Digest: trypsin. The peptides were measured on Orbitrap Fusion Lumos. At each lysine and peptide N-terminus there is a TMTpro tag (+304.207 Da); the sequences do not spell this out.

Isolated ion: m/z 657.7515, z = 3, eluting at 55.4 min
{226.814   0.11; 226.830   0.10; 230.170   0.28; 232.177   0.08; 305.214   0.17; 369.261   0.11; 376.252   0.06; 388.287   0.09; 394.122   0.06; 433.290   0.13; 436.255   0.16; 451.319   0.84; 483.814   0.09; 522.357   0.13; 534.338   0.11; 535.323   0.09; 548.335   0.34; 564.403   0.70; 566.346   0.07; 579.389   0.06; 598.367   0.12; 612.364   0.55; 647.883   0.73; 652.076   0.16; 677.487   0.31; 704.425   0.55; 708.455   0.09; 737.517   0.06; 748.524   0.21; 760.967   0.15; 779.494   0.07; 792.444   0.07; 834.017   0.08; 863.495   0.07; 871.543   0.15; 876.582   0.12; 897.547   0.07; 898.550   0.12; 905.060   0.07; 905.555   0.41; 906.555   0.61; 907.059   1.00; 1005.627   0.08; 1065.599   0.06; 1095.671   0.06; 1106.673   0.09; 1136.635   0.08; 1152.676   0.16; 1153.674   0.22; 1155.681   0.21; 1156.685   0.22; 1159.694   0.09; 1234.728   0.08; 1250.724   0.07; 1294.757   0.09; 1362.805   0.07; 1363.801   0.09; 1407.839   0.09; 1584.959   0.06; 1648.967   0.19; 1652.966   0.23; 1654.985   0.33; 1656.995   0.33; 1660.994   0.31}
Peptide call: KQTEQALLK
P(correct): 0.99
PTMs: only the fixed ones | Molecular formula: C70[13C]21H158N16[15N]6O24 | Precursor mass error: -1.0 ppm | Bonds covered: 8 of 8 | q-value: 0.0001 | Residues whose order the peaks leave open: none
Assigned peaks:
  451.319 y1
  647.883 b6^2
  564.403 y2
  612.364 b5^2
  704.425 b7^2
  548.335 b4^2
  677.487 y3
  748.524 y4
  305.214 intact tag
  652.076 precursor-NH3^3
  760.967 b8^2
  433.290 b2^2
  876.582 y5
  369.261 b1^2
  1294.757 b6
  1407.839 b7
  1106.673 y7
  483.814 b3^2
  1234.728 y8
  1005.627 y6
  1095.671 b4
  737.517 b1